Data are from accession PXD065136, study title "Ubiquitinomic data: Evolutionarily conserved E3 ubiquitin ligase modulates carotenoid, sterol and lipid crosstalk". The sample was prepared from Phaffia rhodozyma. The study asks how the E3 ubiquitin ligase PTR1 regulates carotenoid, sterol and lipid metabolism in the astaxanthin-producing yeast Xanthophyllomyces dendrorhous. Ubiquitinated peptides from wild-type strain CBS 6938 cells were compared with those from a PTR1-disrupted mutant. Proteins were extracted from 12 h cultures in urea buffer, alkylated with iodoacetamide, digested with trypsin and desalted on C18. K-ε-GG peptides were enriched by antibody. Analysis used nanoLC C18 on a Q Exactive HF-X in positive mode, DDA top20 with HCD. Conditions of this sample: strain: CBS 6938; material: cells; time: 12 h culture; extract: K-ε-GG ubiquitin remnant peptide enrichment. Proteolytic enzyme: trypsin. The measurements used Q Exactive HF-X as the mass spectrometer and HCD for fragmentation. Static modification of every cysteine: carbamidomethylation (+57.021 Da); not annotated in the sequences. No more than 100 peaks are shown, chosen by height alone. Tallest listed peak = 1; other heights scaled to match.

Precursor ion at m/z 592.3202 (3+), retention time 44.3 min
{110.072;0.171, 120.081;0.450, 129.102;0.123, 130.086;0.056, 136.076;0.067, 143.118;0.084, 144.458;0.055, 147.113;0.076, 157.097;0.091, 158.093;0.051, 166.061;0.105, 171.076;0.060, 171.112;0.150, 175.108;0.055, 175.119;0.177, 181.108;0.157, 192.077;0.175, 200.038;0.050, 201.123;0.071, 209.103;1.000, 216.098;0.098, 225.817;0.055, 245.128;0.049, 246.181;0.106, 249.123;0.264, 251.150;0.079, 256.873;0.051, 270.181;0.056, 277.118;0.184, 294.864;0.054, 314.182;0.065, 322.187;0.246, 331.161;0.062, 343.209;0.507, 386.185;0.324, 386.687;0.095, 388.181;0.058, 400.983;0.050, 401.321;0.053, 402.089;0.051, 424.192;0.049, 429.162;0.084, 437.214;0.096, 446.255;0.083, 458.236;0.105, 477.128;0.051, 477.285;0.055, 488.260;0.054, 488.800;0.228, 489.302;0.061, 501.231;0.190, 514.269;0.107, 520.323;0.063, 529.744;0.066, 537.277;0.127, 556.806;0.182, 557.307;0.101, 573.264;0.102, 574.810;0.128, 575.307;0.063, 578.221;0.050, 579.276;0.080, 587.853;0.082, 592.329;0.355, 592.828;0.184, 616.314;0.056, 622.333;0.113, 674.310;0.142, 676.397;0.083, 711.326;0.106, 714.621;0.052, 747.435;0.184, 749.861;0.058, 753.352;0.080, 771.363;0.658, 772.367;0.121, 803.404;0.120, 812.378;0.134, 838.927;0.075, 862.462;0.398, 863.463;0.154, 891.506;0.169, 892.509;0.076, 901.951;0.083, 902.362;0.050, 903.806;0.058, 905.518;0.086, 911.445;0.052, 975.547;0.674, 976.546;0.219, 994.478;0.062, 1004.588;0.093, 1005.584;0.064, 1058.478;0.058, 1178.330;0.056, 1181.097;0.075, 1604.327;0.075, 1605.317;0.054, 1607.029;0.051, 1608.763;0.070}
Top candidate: VGIIHK[GG]EIPTDDPAR
How sure: 0.99
Other possibilities: none
Mods: a diglycine remnant of ubiquitin on K6
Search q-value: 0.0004
From protein: UDP-glucuronate decarboxylase (A0A0F7SHV6)
Position in protein: 356-370
Taxon: Phaffia rhodozyma
Residues whose order the peaks leave open: V1-G2, I4-H5, K6-E7, P13-A14
Peak identities: y1 +R (175.119); y3 +PA (343.209); y4 +D (458.236); y5 +D (573.264); y6 +T (674.310); y7 +P (771.363); y7++ (386.185); b2 +VG (157.097); b3 +I (270.181); b5 +IH (520.323); b7 +K[GG]E (891.506); b7++ (446.255); b8 +I (1004.588); y1-NH3 (158.093); y7-H2O (753.352); a2 (129.102); int PTDD (429.162); int IHK[GG]E (622.333); Imm-H (110.072); y7++ 13C (386.687); y7 13C (772.367); b7 13C (892.509); b8 13C (1005.584)
Probably mixed in: FEAGNVVM[Oxidation]VTGGHNNGR, charge 3, m/z 592.28; its peaks: b2 (277.118); y7 (711.326); y8 (812.378); y9 (911.445); y10 (1058.478)